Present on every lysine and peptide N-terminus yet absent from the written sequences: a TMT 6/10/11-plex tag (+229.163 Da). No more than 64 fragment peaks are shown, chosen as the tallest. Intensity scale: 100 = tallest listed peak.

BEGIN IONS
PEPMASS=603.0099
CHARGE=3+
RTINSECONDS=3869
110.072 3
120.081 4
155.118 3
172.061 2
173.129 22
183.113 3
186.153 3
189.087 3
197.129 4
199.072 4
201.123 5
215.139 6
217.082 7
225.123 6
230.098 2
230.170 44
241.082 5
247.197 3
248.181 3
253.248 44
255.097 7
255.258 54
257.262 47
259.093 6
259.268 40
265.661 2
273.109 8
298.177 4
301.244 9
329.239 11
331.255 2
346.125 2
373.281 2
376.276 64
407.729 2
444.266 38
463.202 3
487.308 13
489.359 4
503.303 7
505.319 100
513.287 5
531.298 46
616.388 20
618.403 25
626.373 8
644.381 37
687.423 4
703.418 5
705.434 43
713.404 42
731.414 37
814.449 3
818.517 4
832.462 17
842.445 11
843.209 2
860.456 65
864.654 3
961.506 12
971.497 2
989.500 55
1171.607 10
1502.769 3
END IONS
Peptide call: VDSLSEELSIEK 99%
Modifications: only the fixed ones
Explained intensity: 75%
Backbone bonds with an ion: 11 of 11
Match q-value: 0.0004
Protein: GrpE protein homolog (KIW84_032845, A0A9D4XVC0)
Location: 149-160
Organism: Pisum sativum
Measured neutral mass: 1806.008 Da
Residues whose order the peaks leave open: none
Peak labels:
m/z 505.319: y2
m/z 860.456: b6
m/z 376.276: y1
m/z 989.500: b7
m/z 531.298: b3
m/z 230.170: tag ion
m/z 705.434: y4
m/z 713.404: b5-H2O
m/z 444.266: b2
m/z 731.414: b5
m/z 644.381: b4
m/z 618.403: y3
m/z 173.129: internal SL-CO
m/z 616.388: a4
m/z 832.462: a6
m/z 487.308: y2-H2O
m/z 961.506: a7
m/z 329.239: b1
m/z 842.445: b6-H2O
m/z 1171.607: b9-H2O
m/z 301.244: a1
m/z 626.373: b4-H2O
m/z 503.303: a3
m/z 217.082: internal SE
m/z 259.093: internal EE
m/z 241.082: internal EE-H2O
m/z 703.418: a5
m/z 513.287: b3-H2O
m/z 201.123: internal SL
m/z 818.517: y5
m/z 687.423: y4-H2O
m/z 199.072: internal SE-H2O
m/z 183.113: internal SL-H2O
m/z 189.087: internal SE-CO
m/z 346.125: internal SEE
m/z 971.497: b7-H2O

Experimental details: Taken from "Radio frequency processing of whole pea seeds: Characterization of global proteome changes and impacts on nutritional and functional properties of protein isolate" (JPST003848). Taxon: Lathyrus oleraceus subsp. oleraceus. Digestion of the proteins employed trypsin. What were the spectra measured on? Q Exactive.